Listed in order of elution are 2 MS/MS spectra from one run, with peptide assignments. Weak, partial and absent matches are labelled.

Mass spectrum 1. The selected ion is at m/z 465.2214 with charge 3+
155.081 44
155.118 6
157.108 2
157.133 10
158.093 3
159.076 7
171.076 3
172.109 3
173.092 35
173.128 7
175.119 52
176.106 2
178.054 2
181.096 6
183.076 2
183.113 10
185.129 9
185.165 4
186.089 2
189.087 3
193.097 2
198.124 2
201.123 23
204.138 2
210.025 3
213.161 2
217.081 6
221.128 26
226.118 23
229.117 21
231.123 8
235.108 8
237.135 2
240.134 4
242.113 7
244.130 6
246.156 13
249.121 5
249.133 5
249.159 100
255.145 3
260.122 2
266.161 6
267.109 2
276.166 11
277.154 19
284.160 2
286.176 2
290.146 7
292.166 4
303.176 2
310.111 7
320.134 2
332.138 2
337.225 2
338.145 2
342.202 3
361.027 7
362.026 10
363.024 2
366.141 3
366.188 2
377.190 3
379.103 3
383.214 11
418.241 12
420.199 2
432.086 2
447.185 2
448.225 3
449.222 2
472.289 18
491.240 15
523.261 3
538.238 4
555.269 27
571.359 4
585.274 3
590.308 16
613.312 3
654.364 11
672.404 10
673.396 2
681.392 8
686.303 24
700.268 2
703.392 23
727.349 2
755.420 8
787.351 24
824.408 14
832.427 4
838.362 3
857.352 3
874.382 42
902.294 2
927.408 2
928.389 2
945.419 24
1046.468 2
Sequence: YLATASTMD(+57.02)HAR (0.75)
Peaks accounted for:
| m/z | ion |
|---|---|
| 249.159 | a2 |
| 175.119 | y1 |
| 874.382 | y7 |
| 686.303 | y5 |
| 945.419 | y8 |
| 787.351 | y6 |
| 226.118 | internal ATA-H2O |
| 277.154 | b2 |
| 246.156 | y2 |
| 383.214 | y3 |
| 242.113 | internal TAS-H2O |
| 244.130 | internal ATA |
| 538.238 | y4-NH3 |
| 158.093 | y1-NH3 |
| 857.352 | y7-NH3 |
| 1046.468 | y9 |
| 928.389 | y8-NH3 |
| 260.122 | internal TAS |
| 366.188 | y3-NH3 |
| 157.108 | y1-H2O |
| 286.176 | internal LAT |
| 927.408 | y8-H2O |

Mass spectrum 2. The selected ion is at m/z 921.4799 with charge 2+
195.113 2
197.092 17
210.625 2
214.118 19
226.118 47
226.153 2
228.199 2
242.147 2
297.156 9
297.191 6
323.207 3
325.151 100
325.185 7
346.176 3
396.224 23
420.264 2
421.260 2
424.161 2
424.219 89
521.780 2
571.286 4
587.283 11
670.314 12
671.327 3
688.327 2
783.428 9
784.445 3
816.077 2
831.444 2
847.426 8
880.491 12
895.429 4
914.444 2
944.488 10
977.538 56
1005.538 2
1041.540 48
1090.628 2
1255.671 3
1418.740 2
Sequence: (+27.99)-APQVYTIPPPKEQM(+15.99)AK (0.90)
Modified residues: formylation on the N-terminus and oxidation on M14 | Theoretical neutral mass: 1840.9393 Da | Precursor error: +3.2 ppm | Explained intensity: 87% | Order not shown by the fragments: A1-P2, P10-K16
Peaks accounted for:
| m/z | ion |
|---|---|
| 325.151 | b3 |
| 424.219 | b4 |
| 977.538 | y9-CH4SO |
| 1041.540 | y9 |
| 226.118 | internal PQ |
| 396.224 | a4 |
| 197.092 | b2 |
| 670.314 | b6-H2O |
| 880.491 | y8-CH4SO |
| 587.283 | b5 |
| 944.488 | y8 |
| 297.156 | a3 |
| 847.426 | y7 |
| 325.185 | internal PQV |
| 1255.671 | y11 |
| 323.207 | internal PPK |
| 1418.740 | y12 |
| 1090.628 | y10-CH4SO |
| 226.153 | internal PK |
| 688.327 | b6 |
| 420.264 | internal PPPK |
| 195.113 | internal PP |

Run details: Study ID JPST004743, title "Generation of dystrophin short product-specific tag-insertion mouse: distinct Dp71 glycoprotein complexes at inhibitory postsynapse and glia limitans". The sample analysed here came from Mus musculus. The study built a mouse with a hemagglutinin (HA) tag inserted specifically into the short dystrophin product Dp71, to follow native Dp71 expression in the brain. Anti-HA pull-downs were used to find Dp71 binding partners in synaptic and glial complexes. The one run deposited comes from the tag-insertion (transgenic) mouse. Anti-HA immunoprecipitation of Dp71 complexes from adult mouse brain tissue; LC-MS/MS on a Q Exactive. The protease used was trypsin. Note that the data were acquired on Q Exactive with HCD fragmentation.